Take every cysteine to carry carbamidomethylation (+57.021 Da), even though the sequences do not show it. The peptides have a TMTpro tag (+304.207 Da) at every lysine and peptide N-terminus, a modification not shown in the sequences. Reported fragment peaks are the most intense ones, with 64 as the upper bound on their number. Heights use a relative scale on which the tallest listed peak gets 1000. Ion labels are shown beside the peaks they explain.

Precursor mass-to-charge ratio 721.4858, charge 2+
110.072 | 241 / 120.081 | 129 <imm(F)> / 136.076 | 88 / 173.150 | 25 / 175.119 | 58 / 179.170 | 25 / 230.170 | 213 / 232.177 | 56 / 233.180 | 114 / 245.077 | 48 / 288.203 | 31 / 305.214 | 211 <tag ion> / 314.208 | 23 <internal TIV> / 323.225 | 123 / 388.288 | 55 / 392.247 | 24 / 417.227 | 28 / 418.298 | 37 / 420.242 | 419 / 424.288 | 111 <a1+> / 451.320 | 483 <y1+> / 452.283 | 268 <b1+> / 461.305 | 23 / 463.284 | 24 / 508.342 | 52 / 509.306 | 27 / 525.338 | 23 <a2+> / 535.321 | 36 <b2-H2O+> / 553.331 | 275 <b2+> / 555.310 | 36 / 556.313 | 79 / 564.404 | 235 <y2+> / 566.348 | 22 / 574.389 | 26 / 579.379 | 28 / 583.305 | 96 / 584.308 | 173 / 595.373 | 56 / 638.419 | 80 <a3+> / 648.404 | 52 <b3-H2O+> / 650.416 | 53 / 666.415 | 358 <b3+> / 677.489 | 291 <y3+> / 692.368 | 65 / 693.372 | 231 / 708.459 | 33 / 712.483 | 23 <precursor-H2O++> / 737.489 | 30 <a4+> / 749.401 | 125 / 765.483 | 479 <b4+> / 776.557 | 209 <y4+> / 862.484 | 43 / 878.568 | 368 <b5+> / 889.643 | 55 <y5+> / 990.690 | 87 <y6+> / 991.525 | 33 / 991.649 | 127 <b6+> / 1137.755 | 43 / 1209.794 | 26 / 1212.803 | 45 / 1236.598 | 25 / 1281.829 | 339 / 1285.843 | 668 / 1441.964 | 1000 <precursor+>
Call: FTIVLLK (confidence 0.99)
Calculated mass: 1440.9565 Da | Precursor error: +0.4 ppm | Share of listed intensity explained: 56% | Bonds covered: 6 of 6 | Protein: FAST kinase domain-containing protein 1, mitochondrial (FASTKD1, A0A9F5J1I4) | Residues: 442-448 | Species: Python bivittatus | Neutral mass: 1440.957 Da

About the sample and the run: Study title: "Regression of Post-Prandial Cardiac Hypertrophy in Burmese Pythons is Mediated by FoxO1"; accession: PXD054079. organism=Python bivittatus. Recorded for this sample: material: heart ventricle tissue; mixed: pooled feeding timepoints (TMT multiplex). Peptides were generated by digestion with trypsin. These spectra were measured on Q Exactive HF-X. Fragments with a clear isotope pattern were recalculated as singly charged ions.